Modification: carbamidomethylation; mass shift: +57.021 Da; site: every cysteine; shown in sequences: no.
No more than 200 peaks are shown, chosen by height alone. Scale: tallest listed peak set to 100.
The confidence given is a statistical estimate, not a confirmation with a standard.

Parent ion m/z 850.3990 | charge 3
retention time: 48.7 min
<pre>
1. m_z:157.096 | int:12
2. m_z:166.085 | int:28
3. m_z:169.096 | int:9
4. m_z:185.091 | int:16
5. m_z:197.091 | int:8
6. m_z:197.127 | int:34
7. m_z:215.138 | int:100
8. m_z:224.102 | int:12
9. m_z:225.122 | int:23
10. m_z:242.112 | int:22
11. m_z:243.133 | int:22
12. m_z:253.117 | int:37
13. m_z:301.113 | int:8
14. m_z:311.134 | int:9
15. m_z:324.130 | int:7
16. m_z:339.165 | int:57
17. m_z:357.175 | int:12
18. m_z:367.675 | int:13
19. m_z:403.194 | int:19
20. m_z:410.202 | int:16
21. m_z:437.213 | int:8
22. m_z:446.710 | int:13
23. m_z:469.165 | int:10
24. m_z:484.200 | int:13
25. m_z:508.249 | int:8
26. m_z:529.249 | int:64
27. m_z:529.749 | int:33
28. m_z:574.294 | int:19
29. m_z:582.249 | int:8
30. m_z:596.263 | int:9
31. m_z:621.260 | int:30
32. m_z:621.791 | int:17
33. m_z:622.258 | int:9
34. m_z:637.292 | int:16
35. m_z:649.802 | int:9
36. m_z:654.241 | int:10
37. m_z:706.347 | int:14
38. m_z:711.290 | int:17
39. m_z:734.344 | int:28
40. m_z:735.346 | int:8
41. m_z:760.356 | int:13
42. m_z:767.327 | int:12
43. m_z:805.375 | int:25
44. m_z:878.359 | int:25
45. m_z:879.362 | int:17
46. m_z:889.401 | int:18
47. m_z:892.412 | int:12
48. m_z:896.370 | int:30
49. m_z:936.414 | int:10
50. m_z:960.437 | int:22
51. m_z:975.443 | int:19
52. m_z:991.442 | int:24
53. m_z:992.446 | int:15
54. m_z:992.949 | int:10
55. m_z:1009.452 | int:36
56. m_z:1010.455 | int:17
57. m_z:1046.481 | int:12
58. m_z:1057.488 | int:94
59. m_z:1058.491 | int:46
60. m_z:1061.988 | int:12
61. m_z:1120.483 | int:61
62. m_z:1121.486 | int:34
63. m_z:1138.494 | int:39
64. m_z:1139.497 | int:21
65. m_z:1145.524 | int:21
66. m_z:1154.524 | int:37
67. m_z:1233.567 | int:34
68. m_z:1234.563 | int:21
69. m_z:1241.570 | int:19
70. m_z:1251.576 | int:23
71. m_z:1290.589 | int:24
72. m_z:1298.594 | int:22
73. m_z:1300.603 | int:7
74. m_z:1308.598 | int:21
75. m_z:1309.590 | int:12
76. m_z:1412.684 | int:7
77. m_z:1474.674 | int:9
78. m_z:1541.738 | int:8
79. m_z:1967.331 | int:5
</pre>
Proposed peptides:
1. ELNADSEHIEIGPSPAEADHIASF	98%
Formula: C110H165N29O41; Calculated mass: 2548.1718 Da; Error: +1.3 ppm; Matched intensity: 75%; From protein: DNA-directed RNA polymerase subunit alpha (rpoA, A0QSL8); Protein positions: 224-247; Organism: Mycolicibacterium smegmatis; Neutral mass: 2548.175 Da; Order not fixed by the main ion series: E1-L2, A4-H8, P13-S14, A18-D19, H20-A22
Ions assigned: 157.10 internal-PS-CO; 166.09 y1+; 169.10 internal-PA; 185.09 internal-PS; 215.14 a2+; 224.10 internal-GPS-H2O; 225.12 b2-H2O+; 242.11 internal-GPS; 243.13 b2+; 253.12 y2+; 301.11 internal-NAD; 324.13 internal-ADH; 339.17 b3-H2O+; 357.18 b3+; 410.20 b4-H2O+; 437.21 internal-ADHI; 469.17 internal-DSEH; 484.20 internal-PAEAD; 529.25 y10++; 529.75 y10++ M+1; 574.29 y5+; 621.26 internal-PAEADH; 622.26 internal-PAEADH M+1; 649.80 y13++; 706.35 y14++; 760.36 y7+; 878.36 b8-H2O+; 879.36 b8-H2O+ M+1; 889.40 y8+; 896.37 b8+; 960.44 y9+; 991.44 b9-H2O+; 992.45 b9-H2O+ M+1; 1009.45 b9+; 1010.46 b9+ M+1; 1057.49 y10+; 1058.49 y10+ M+1; 1120.48 b10-H2O+; 1121.49 b10-H2O+ M+1; 1138.49 b10+; 1139.50 b10+ M+1; 1233.57 b11-H2O+; 1234.56 b11-H2O+ M+1; 1241.57 y12+; 1251.58 b11+; 1290.59 b12-H2O+; 1298.59 y13+; 1308.60 b12+; 1474.67 b14-H2O+

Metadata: Sample source (organism): Mycolicibacterium smegmatis. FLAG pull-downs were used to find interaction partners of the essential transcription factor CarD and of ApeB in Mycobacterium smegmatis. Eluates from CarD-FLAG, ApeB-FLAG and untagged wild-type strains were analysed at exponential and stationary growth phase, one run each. Experimental condition: material: cells; genotype: CarD-FLAG; treatment: anhydrotetracycline induction; dose: 1 ng/mL anhydrotetracycline; time: stationary phase (24 h); medium: Middlebrook 7H9 with 0.2% glycerol and 0.05% Tween 80; extract: anti-FLAG immunoprecipitation eluate. Proteolytic enzyme: trypsin. The fragmentation method was HCD, and the measurements were made on Orbitrap Fusion Lumos.